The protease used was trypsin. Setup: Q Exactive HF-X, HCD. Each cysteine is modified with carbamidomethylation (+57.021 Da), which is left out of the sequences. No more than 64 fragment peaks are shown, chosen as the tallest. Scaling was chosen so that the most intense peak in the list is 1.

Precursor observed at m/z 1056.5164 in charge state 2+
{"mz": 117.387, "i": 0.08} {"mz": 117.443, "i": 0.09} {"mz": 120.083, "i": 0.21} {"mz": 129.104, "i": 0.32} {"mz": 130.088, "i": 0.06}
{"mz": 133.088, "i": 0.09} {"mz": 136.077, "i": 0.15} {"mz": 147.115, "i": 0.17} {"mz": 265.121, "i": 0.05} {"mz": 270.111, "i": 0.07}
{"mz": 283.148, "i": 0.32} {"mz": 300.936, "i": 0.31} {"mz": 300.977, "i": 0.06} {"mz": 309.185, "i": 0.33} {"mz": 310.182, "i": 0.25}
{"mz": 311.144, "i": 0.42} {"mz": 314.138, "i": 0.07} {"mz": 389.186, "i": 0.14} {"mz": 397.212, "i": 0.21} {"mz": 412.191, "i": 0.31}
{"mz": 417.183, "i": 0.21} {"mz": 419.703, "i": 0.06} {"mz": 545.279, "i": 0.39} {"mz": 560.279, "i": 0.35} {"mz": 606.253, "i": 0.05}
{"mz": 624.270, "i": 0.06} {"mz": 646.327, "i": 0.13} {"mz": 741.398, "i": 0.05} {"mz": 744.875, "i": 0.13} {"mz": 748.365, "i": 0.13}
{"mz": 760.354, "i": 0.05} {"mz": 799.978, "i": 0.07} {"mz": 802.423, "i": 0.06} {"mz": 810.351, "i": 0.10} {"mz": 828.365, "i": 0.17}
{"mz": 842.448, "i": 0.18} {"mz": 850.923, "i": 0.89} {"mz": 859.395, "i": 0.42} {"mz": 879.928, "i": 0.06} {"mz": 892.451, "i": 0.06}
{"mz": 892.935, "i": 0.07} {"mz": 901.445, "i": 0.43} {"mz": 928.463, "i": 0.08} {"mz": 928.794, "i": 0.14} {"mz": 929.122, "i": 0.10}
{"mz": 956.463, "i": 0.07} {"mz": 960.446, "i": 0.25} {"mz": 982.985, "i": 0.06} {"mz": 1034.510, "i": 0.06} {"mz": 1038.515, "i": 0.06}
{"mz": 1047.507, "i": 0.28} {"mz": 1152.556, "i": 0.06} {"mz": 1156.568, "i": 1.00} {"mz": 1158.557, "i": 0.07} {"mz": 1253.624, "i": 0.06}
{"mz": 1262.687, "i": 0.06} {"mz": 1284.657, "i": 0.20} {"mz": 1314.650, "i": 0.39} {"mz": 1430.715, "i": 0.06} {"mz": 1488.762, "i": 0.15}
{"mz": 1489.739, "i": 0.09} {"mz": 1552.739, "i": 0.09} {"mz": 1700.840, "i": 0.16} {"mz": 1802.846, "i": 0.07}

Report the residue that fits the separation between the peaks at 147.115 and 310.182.
The gap amounts to 163.067; the matching residue is tyrosine (Y) at residue mass 163.063.

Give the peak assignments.
147.115: y1 | 310.182: y2 | 397.212: y3 | 560.279: y4 | 859.395: y7 | 960.446: y8 | 1156.568: y10 | 1284.657: y11 | 1488.762: y13 | 744.875: y13++ | 1700.840: y15 | 850.923: y15++ | 901.445: y16++ | 982.985: y17++ | 311.144: b2 | 412.191: b3 | 624.270: b5 | 828.365: b7 | 956.463: b8 | 1253.624: b11 | 1552.739: b14 | 1802.846: b16 | 129.104: y1-H2O | 130.088: y1-NH3 | 892.451: y16-H2O++ | 892.935: y16-NH3++ | 606.253: b5-H2O | 810.351: b7-H2O | 283.148: a2 | 928.463: a8 | 1047.507: prec-H2O++ | 265.121: int YT | 270.111: int PDG | 314.138: int TPD | 417.183: int PDGF | 545.279: int PDGFK | 120.083: immonium F | 136.077: immonium Y

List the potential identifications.
FYTPDGFKPVTPSDYSYK
Confidence: 99%

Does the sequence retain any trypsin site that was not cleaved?
Missed sites: 0.

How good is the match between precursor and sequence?
The deviation from the calculated m/z of 1056.5017 is +13.9 ppm.